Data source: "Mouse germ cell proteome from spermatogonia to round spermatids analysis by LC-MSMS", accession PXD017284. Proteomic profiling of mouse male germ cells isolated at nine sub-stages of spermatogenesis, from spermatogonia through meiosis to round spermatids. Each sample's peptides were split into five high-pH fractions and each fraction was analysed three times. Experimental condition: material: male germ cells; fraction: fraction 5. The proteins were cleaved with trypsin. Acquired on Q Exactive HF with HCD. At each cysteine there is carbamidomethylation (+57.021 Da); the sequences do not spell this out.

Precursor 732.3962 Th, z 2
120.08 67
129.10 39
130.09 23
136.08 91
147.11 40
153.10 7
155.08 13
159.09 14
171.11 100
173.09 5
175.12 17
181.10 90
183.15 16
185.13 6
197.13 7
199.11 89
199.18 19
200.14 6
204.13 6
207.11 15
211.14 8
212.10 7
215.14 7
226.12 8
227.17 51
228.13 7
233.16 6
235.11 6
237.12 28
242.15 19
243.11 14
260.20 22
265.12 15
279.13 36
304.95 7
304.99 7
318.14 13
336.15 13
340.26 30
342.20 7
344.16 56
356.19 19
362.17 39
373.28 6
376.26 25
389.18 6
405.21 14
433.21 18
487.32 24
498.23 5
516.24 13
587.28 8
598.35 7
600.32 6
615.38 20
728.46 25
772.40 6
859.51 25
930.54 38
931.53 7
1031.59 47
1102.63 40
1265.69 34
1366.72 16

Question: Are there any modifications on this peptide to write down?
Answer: Nope.

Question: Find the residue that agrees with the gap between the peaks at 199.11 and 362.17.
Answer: A residue mass of 163.06, that of tyrosine (Y), matches the observed gap of 163.06.

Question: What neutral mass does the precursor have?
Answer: (m/z − 1.00728) × 2 = 1462.778 Da.

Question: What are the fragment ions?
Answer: y1 (147.11), y2 (260.20), y3 (373.28), y4 (487.32), y5 (615.38), y6 (728.46), y7 (859.51), y8 (930.54), y9 (1031.59), y10 (1102.63), y11 (1265.69), b2 (199.11), b3 (362.17), b4 (433.21), y1-H2O (129.10), y1-NH3 (130.09), y5-NH3 (598.35), b2-H2O (181.10), b3-H2O (344.16), b5-H2O (516.24), b6-H2O (587.28), a2 (171.11), a4 (405.21), AT-H2O internal (155.08), AT internal (173.09), LL-CO internal (199.18), NL-CO internal (200.14), YA-CO internal (207.11), LL internal (227.17), NL internal (228.13), YA internal (235.11), TY-CO internal (237.12), LQ internal (242.15), QN internal (243.11), TY internal (265.12), TYA-H2O internal (318.14), TYA internal (336.15), LQN internal (356.19), imm Y (136.08)

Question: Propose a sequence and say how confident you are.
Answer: PTYATAMLQNLLK
Probability correct: 99%

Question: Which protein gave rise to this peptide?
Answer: Unconventional myosin-VI (Myo6, Q64331), residues 1250 to 1262.

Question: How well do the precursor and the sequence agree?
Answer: That is an error of -5.1 ppm, since the calculated m/z is 732.4000.

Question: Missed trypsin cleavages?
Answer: None present.